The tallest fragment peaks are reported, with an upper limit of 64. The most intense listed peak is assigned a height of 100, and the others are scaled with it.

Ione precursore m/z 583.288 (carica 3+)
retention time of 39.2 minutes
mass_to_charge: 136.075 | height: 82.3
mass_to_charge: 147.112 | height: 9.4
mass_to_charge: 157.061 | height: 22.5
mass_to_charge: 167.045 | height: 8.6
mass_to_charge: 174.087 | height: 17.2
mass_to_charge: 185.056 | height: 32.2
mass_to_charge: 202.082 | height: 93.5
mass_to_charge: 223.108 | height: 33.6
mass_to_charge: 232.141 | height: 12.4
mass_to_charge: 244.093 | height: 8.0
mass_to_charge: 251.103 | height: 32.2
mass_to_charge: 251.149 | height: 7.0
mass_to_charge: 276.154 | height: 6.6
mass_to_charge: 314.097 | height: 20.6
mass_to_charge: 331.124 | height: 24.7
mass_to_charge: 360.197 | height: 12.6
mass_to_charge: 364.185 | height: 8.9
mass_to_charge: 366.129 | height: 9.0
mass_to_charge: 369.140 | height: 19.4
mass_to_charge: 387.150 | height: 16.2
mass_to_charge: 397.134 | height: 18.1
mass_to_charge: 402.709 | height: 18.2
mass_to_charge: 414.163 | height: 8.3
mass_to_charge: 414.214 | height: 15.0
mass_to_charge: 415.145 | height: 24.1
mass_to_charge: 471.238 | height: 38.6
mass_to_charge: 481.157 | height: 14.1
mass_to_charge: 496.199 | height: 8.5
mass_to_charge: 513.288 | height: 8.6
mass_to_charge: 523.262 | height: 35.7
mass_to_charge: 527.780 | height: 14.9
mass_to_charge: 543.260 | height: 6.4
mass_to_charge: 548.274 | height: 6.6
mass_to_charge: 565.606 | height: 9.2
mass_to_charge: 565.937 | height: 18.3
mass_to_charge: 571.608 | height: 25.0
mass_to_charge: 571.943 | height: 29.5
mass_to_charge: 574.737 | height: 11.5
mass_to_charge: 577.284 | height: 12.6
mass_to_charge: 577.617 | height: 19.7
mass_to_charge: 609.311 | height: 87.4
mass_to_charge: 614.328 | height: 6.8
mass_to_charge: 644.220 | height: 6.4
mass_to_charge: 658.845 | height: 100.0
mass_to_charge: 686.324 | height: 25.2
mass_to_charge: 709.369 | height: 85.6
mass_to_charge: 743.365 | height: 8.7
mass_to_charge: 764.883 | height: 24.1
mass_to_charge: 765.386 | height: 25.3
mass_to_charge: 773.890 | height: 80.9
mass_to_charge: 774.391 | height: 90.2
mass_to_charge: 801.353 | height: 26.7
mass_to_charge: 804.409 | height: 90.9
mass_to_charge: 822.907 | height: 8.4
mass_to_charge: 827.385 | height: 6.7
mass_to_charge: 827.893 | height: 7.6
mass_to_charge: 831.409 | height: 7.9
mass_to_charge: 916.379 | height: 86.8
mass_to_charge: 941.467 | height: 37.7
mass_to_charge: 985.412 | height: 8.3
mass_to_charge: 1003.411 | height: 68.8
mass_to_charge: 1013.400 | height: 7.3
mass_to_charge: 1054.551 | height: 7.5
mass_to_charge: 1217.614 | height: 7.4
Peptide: SNQ(deam)TVYIHPSSSVAEK
Assignment confidence: 99%
Other possibilities: none
Formula: C75H118N20O28 | Calculated mass: 1746.8424 Da | Share of listed intensity explained: 63% | Bonds covered: 9 of 15 | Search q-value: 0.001 | Protein match: Pre-mRNA-splicing factor ATP-dependent RNA helicase-like protein cdc28 (cdc28, Q10752) | Protein positions: 986-1001 | Organism: Schizosaccharomyces pombe | Neutral mass: 1746.842 Da
Marked peaks:
* 136.075 = Y immonium
* 147.112 = y1
* 174.087 = a2
* 185.056 = b2-NH3
* 202.082 = b2
* 244.093 = internal NQ(deam)
* 251.149 = internal IH
* 276.154 = y2
* 314.097 = b3-NH3
* 331.124 = b3
* 364.185 = internal TVY
* 402.709 = y8(2+)
* 414.163 = b4-H2O
* 414.214 = internal YIH
* 415.145 = b4-NH3
* 471.238 = y9(2+)
* 527.780 = y10(2+)
* 577.284 = p-H2O(3+)
* 577.617 = p-NH3(3+)
* 609.311 = y11(2+)
* 658.845 = y12(2+)
* 709.369 = y13(2+)
* 764.883 = y14-H2O(2+)
* 765.386 = y14-H2O(2+) M+1
* 773.890 = y14(2+)
* 774.391 = y14(2+) M+1
* 804.409 = y8
* 941.467 = y9
* 1054.551 = y10
* 1217.614 = y11

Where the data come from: Species sampled: Schizosaccharomyces pombe. The study asks which proteins associate with the essential fission yeast G-patch protein Cwf28, to place it within the spliceosome. Native Cwf28-containing complexes were isolated by tandem affinity purification from a TAP-tagged strain and identified by LC-MS/MS. Two biological replicates were each measured in technical duplicate, with no control pulldown. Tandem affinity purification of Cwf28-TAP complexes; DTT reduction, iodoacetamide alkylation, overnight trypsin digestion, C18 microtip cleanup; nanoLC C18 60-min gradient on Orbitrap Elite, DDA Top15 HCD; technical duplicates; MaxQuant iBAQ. Experimental condition: strain: h- cwf28-TAP::KanMX4; genotype: Cwf28 C-terminally TAP-tagged; material: tandem affinity purification eluate from cells; treatment: bait: Cwf28-TAP; medium: YE + 5S, 32 °C; extract: tandem affinity purification, tryptic digest. Protein cleavage by trypsin. Fragmentation: HCD; instrument: LTQ Orbitrap Elite.